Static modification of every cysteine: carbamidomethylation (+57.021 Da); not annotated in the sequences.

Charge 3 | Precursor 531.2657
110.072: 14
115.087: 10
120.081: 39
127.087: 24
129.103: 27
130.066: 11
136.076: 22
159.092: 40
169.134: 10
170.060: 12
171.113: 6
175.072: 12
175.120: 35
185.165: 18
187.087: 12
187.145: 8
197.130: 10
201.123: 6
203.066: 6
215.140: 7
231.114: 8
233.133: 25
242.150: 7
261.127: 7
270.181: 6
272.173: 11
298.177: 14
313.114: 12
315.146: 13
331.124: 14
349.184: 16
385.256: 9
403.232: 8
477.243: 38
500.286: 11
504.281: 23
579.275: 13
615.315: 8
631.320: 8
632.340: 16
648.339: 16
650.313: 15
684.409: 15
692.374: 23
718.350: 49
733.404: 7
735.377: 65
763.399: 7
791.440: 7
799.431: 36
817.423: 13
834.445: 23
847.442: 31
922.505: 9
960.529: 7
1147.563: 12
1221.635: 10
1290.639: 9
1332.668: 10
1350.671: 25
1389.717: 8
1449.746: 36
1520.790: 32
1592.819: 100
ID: DSQIGAWVSK(+43.01)QSSR 0.90
Calculated mass: 1590.7750 Da
Intensity explained: 32%
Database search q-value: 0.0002
Protein: Pyridoxine/pyridoxamine 5'-phosphate oxidase (pdxH, A0A156TSK2)
Residues: 141-154
Organism: Enterobacter cloacae
Order not fixed by the main ion series: D1-S2, I4-W7
What each peak is:
110.072: 14 = ?
115.087: 10 = ?
120.081: 39 = ?
127.087: 24 = ?
129.103: 27 = ?
130.066: 11 = ?
136.076: 22 = ?
159.092: 40 = imm(W)
169.134: 10 = ?
170.060: 12 = ?
171.113: 6 = ?
175.072: 12 = a2
175.120: 35 = y1
185.165: 18 = ?
187.087: 12 = ?
187.145: 8 = ?
197.130: 10 = ?
201.123: 6 = ?
203.066: 6 = b2
215.140: 7 = ?
231.114: 8 = ?
233.133: 25 = ?
242.150: 7 = int IGA
261.127: 7 = ?
270.181: 6 = ?
272.173: 11 = ?
298.177: 14 = ?
313.114: 12 = b3-H2O
315.146: 13 = int GAW
331.124: 14 = b3
349.184: 16 = y3
385.256: 9 = ?
403.232: 8 = ?
477.243: 38 = y4
500.286: 11 = ?
504.281: 23 = ?
579.275: 13 = ?
615.315: 8 = ?
631.320: 8 = y5-NH3
632.340: 16 = ?
648.339: 16 = y5
650.313: 15 = ?
684.409: 15 = ?
692.374: 23 = ?
718.350: 49 = y6-NH3
733.404: 7 = ?
735.377: 65 = y6
763.399: 7 = ?
791.440: 7 = ?
799.431: 36 = ?
817.423: 13 = y7-NH3
834.445: 23 = y7
847.442: 31 = ?
922.505: 9 = ?
960.529: 7 = ?
1147.563: 12 = ?
1221.635: 10 = ?
1290.639: 9 = ?
1332.668: 10 = ?
1350.671: 25 = ?
1389.717: 8 = y12
1449.746: 36 = ?
1520.790: 32 = ?
1592.819: 100 = ?

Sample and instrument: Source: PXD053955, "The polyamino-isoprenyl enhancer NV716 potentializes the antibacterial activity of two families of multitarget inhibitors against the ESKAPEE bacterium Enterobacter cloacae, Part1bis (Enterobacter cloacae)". Source organism: Enterobacter cloacae. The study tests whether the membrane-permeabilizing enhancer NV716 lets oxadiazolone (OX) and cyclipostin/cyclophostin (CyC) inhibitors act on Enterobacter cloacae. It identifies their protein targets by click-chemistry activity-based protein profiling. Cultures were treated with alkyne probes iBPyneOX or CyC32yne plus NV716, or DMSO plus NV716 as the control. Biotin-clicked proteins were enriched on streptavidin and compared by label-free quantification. Experimental condition: strain: ATCC 23355; material: cell lysate; extract: streptavidin enrichment of click-labelled proteins. Digestion of the proteins employed trypsin. Note that the instrument was Q Exactive Plus. Charge deconvolution was applied to those fragments whose charge was readable.